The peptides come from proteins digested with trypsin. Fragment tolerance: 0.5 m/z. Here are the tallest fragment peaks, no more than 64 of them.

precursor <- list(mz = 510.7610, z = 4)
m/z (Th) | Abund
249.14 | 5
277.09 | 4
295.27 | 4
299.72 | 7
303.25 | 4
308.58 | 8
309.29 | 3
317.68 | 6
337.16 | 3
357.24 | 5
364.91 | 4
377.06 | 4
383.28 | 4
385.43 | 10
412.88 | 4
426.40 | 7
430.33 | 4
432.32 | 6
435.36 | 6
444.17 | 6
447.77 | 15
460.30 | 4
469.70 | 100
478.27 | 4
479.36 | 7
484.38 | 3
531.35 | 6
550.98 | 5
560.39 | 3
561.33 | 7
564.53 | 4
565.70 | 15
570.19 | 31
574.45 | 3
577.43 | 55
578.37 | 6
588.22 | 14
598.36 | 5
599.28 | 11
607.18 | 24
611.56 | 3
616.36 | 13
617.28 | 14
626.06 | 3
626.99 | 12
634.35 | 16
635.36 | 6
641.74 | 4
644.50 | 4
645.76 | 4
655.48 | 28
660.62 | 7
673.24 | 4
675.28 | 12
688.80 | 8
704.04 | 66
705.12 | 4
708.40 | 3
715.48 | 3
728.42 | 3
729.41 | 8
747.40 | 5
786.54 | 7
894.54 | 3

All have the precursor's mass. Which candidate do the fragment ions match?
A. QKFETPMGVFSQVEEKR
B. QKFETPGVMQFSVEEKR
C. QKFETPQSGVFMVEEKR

B - QKFETPGVMQFSVEEKR. Tally of matched b and y ions: 11 for A, 16 for B and 10 for C.

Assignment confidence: 99%
Peak identities:
y2 303.25
y3 432.32
y4 561.33
y6 747.40
y7 894.54
y7++ 447.77
y9++ 577.43
y9+++ 385.43
y10++ 626.99
y11++ 655.48
y12++ 704.04
y12+++ 469.70
b5 634.35
y6-H2O 729.41
b5-H2O 616.36
b5-NH3 617.28
b5 iso1 635.36